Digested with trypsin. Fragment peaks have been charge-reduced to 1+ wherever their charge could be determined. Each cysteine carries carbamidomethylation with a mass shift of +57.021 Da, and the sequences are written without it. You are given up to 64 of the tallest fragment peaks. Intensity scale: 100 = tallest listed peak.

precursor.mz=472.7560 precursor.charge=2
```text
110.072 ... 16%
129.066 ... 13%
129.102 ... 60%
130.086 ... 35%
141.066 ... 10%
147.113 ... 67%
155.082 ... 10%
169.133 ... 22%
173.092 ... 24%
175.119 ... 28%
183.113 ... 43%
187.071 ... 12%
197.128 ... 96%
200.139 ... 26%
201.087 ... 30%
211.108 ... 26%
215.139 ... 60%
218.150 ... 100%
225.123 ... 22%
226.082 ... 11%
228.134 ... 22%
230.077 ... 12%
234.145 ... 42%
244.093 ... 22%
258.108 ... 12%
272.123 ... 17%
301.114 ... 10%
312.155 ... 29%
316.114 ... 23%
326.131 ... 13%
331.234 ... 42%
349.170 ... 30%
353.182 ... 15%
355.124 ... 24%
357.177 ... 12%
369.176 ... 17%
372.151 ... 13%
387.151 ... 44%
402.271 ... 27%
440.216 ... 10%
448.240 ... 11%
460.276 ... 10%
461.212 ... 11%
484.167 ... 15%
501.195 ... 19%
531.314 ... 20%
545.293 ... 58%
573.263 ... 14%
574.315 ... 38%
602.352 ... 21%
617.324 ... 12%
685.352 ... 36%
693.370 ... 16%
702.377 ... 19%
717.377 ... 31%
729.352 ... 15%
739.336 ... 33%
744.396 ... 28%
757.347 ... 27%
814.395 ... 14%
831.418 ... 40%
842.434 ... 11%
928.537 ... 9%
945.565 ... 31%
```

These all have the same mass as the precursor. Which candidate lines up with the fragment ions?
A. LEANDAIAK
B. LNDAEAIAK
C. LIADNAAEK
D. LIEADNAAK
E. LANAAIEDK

Which one? B, LNDAEAIAK. Per candidate, the matched b and y ions number 6 for A, 9 for B, 2 for C, 3 for D and 2 for E.

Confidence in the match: 0.99
Explained peaks:
y1-H2O: 129.102
y1-NH3: 130.086
y1: 147.113
a2: 200.139
b2-NH3: 211.108
y2: 218.150
b2: 228.134
internal AEA: 272.123
internal NDA: 301.114
internal DAE: 316.114
b3-NH3: 326.131
y3: 331.234
internal DAEA: 387.151
y4: 402.271
y5: 531.314
y6: 602.352
y7: 717.377
y8-NH3: 814.395
y8: 831.418